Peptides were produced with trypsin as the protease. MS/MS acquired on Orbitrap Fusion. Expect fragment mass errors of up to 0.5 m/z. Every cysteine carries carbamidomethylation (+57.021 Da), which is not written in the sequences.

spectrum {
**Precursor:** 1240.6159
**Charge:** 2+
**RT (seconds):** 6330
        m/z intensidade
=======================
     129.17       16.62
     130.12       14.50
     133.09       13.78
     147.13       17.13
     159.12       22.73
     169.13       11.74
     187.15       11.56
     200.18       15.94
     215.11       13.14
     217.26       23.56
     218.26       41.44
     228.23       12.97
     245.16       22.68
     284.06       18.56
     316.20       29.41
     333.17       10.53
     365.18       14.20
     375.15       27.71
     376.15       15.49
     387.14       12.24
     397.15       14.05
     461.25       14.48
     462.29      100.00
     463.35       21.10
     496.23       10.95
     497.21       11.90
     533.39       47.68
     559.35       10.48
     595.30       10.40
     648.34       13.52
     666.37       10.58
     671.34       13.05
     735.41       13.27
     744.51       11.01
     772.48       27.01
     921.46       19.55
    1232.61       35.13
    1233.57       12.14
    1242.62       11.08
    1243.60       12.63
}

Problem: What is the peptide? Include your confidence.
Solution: RLSWQTPFTDVLDWSDAPFAK, probability 99%

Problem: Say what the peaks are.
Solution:
462.29,y4
533.39,y5
218.26,y2
1232.61,b10
772.48,b6
159.12,Imm-W
463.35,y4 M+1
921.46,y8
147.13,y1
129.17,a1
200.18,y2-H2O
365.18,y3
648.34,y6
735.41,y7
671.34,b5
1233.57,b10 M+1
744.51,a6
666.37,b11^2

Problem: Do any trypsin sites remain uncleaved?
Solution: 1 skipped, after R1.